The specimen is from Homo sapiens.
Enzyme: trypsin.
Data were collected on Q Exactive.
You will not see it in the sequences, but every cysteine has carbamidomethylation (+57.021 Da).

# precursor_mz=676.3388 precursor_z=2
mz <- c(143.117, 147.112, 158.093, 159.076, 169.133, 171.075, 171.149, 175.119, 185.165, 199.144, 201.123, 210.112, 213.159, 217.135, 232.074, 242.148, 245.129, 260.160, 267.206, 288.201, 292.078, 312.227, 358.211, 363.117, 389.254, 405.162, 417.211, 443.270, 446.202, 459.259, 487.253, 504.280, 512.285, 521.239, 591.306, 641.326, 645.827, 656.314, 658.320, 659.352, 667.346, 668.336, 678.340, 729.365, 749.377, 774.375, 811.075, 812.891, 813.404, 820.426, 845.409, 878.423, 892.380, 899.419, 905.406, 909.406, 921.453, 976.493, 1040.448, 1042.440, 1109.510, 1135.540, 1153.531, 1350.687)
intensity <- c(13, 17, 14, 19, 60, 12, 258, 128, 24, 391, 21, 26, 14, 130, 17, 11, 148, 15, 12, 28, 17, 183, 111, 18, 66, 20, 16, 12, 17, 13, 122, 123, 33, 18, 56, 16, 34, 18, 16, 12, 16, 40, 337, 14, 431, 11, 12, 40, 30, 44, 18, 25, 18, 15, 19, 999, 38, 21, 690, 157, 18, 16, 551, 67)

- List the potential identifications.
  VVIMCASSDTIR
Certainty: very high, 99%

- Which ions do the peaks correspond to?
  175.12 = y1, 288.20 = y2, 389.25 = y3, 504.28 = y4, 591.31 = y5, 678.34 = y6, 749.38 = y7, 909.41 = y8, 1040.45 = y9, 1153.53 = y10, 199.14 = b2, 312.23 = b3, 443.27 = b4, 158.09 = y1-NH3, 487.25 = y4-NH3, 892.38 = y8-NH3, 446.20 = y8-H2O²⁺, 171.15 = a2, 159.08 = internal AS, 185.17 = internal VI-CO, 213.16 = internal VI, 232.07 = internal CA, 292.08 = internal MC, 363.12 = internal MCA, 405.16 = internal IMC

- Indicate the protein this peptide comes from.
  Atrial natriuretic peptide receptor 3 (NPR3, P17342), residues 257 to 268.

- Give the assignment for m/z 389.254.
  The peak at m/z 389.254 is the ion y3, which here means the last 3 residues (TIR), charge 1+.